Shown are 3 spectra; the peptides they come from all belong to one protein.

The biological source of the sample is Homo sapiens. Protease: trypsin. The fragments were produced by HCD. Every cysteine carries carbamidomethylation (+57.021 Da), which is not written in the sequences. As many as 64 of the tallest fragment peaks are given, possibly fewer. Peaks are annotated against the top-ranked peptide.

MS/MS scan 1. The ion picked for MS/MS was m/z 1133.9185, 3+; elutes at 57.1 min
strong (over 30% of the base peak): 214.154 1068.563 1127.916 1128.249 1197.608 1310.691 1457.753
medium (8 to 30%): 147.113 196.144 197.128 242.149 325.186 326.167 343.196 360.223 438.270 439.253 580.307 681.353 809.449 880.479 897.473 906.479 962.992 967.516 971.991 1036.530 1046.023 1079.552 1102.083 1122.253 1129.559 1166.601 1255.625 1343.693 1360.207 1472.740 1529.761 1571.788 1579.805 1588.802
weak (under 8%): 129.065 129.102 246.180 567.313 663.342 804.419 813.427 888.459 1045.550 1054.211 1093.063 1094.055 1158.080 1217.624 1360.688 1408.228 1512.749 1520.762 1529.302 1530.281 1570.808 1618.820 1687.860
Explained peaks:
147.113  y(1) +K
246.180  y(2) +V
360.223  y(3) +N
580.307  y(5) +GY
681.353  y(6) +T
809.449  y(7) +K
880.479  y(8) +A
967.516  y(9) +S
1068.563  y(10) +T
1197.608  y(11) +E
1310.691  y(12) +I
1457.753  y(13) +F
1588.802  y(14) +M
1687.860  y(15) +V
1343.693  y(24)++
1408.228  y(25)++ +E
1472.740  y(26)++ +E
1579.805  y(28)++ +TI
242.149  b(2) +QI
343.196  b(3) +T
1255.625  b(11)
1512.749  b(13) +KE
813.427  b(14)++ +L
906.479  b(16)++ +SV
971.991  b(17)++ +M
1102.083  b(19)++ +FI
1166.601  b(20)++ +E
1360.207  b(24)++
1520.762  b(27)++ +TGY
129.102  y(1)-H2O
663.342  y(6)-H2O
1571.788  y(14)-NH3
325.186  b(3)-H2O
326.167  b(3)-NH3
438.270  b(4)-H2O
439.253  b(4)-NH3
567.313  b(5)-H2O
804.419  b(14)-H2O++
897.473  b(16)-H2O++
962.992  b(17)-H2O++
1036.530  b(18)-H2O++
1093.063  b(19)-H2O++
1158.080  b(20)-NH3++
1618.820  b(29)-NH3++
214.154  a(2)
1127.916  prec-H2O+++
1128.249  prec-NH3+++
Top hit: QITIEEGEQRAKELSVMFIETSAKTGYNVK (confidence 99%)

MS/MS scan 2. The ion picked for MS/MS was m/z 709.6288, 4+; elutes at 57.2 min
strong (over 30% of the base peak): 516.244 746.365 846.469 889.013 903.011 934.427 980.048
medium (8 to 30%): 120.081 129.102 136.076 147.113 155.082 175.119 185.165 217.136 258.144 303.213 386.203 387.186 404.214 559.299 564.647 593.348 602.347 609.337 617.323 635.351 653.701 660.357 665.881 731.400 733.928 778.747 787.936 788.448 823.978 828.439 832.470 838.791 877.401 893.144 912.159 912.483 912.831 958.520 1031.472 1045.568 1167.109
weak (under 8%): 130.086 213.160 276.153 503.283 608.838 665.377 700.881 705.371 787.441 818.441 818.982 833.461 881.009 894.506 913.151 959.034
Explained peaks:
147.113  y(1) +K
276.153  y(2) +E
404.214  y(3) +Q
503.283  y(4) +V
617.323  y(5) +N
746.365  y(6) +E
877.401  y(7) +M
934.427  y(8) +G
1031.472  y(9) +P
516.244  y(9)++
838.791  y(22)+++
893.144  y(23)+++ +Y
912.159  y(24)+++ +G
846.469  b(15)++
564.647  b(15)+++
903.011  b(16)++ +L
602.347  b(16)+++
980.048  b(18)++ +PG
653.701  b(18)+++
1045.568  b(19)++ +M
1167.109  b(21)++ +EN
129.102  y(1)-H2O
130.086  y(1)-NH3
258.144  y(2)-H2O
386.203  y(3)-H2O
387.186  y(3)-NH3
894.506  b(16)-NH3++
705.371  prec-NH3++++
155.082  internal PG
120.081  immonium F
136.076  immonium Y
Top hit: TGYNVKQLFRRVASALPGMENVQEK (confidence 99%)

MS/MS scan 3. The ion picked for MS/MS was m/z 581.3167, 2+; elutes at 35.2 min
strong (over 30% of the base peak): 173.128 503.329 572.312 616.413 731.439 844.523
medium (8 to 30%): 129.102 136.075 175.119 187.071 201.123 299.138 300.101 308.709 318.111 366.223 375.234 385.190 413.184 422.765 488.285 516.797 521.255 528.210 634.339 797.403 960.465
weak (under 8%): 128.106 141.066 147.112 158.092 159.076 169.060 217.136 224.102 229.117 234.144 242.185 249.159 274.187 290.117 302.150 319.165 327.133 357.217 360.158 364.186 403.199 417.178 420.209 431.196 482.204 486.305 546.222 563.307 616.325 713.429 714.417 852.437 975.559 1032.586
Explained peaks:
147.112  y(1) +K
375.234  y(3) +LD
503.329  y(4) +K
616.413  y(5) +I
308.709  y(5)++
731.439  y(6) +D
366.223  y(6)++
844.523  y(7) +I
422.765  y(7)++
975.559  y(8) +M
488.285  y(8)++
1032.586  y(9) +G
516.797  y(9)++
187.071  b(2) +EG
318.111  b(3) +M
431.196  b(4) +I
546.222  b(5) +D
129.102  y(1)-H2O
357.217  y(3)-H2O
486.305  y(4)-NH3
713.429  y(6)-H2O
714.417  y(6)-NH3
169.060  b(2)-H2O
300.101  b(3)-H2O
413.184  b(4)-H2O
528.210  b(5)-H2O
159.076  a(2)
290.117  a(3)
572.312  prec-H2O++
Top hit: EGMIDIKLDK (confidence 90%)

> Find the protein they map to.
Ras-related protein Rab-6B (RAB6B, Q9NRW1).

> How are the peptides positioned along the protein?
QITIEEGEQRAKELSVMFIETSAKTGYNVK (135-164), TGYNVKQLFRRVASALPGMENVQEK (159-183), EGMIDIKLDK (186-195).

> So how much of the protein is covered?
Together they cover 59 out of 208 residues (28%).